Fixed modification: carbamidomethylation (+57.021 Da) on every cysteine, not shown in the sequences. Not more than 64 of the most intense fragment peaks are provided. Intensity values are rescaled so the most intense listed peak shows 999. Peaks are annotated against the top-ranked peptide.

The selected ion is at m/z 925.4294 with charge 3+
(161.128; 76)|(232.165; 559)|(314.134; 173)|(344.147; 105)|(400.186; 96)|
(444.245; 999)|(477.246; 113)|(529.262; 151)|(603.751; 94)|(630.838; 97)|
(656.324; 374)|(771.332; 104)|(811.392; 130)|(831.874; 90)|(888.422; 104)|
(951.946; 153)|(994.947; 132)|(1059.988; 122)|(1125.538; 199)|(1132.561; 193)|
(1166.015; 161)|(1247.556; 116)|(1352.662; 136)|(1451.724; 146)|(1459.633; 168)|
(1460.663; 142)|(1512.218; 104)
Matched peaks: none made
What it could be: unidentified
Precursor neutral mass: 2773.266 Da

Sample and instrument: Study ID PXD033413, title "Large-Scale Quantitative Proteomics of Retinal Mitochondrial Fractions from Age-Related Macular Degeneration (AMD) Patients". Biological source: Homo sapiens. Sample details: material: retinal pigment epithelium, organelle-enriched fraction; clinical group: no AMD (Minnesota Grading System stage 1). Enzyme: trypsin. Tandem mass spectra were obtained on Orbitrap Fusion Lumos.